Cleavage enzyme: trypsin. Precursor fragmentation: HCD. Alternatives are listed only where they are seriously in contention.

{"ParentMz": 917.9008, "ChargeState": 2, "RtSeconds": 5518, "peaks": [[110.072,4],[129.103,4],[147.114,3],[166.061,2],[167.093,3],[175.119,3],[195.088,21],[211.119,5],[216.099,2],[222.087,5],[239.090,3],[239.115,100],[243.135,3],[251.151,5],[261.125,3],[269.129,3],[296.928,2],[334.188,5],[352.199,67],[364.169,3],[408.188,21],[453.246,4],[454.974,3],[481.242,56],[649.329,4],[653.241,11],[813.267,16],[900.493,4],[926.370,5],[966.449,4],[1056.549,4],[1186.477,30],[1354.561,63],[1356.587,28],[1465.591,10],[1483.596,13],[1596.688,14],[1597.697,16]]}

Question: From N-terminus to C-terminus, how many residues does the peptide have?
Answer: It contains 15 residues.

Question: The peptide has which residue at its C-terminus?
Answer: The residue is lysine (K).

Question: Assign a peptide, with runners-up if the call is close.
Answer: THLEPAPYIC(+57.02)C(+57.02)EC(+57.02)GK
ID confidence: confident, 99%

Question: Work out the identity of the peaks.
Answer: 110.072 imm(H) | 129.103 y1-H2O | 147.114 y1 | 211.119 a2 | 239.115 b2 | 243.135 internal-LE | 251.151 internal-HL | 261.125 internal-PY | 334.188 b3-H2O | 352.199 b3 | 364.169 y3 | 453.246 a4 | 481.242 b4 | 649.329 b6 | 653.241 y5 | 813.267 y6 | 926.370 y7 | 1186.477 y9 | 1354.561 y11 | 1465.591 y12-H2O | 1483.596 y12 | 1596.688 y13 | 1597.697 y13 isotope

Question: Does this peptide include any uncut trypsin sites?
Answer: No.